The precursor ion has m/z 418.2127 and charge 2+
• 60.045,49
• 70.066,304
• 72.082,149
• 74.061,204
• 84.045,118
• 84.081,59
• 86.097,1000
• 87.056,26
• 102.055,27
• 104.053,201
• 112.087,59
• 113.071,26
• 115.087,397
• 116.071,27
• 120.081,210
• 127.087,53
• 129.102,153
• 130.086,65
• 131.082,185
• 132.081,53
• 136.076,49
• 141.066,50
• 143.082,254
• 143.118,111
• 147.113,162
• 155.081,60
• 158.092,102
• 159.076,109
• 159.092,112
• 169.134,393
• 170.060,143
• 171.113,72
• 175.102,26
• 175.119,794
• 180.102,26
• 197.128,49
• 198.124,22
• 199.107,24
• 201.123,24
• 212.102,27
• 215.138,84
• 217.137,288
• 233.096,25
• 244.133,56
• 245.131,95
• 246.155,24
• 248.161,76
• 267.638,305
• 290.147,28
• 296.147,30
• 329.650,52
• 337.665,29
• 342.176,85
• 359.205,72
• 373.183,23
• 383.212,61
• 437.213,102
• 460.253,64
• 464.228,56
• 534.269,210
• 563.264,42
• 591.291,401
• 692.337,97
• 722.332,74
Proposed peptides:
#1 AATGPFDR isolated at M+1 - 0.85
#2 IMMTPSR - 0.10
Different peptides fit this precursor.
Matched intensity: 50%
Measured neutral mass: 834.411 Da (M+1 peak)
Residues the ladder does not order: none
Fragment annotation under the best match: 70.066 immonium P, 74.061 immonium T, 112.087 immonium R-NH3, 115.087 a2, 120.081 immonium F, 127.087 internal GP-CO, 131.082 internal TG-CO, 141.066 internal TG-H2O, 143.082 b2, 155.081 internal GP, 158.092 y1-NH3, 159.076 internal TG, 175.119 y1, 244.133 b3, 245.131 internal PF, 267.638 y4++, 290.147 y2, 296.147 y5++, 337.665 y6-H2O++, 373.183 y7-H2O++, 437.213 y3, 534.269 y4, 591.291 y5, 692.337 y6

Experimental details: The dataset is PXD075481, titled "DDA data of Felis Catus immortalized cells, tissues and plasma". Sample from Felis catus. Recorded for this sample: material: brain tissue; health: healthy. Digestion protease: trypsin. How were the spectra acquired? On Q Exactive HF, using HCD.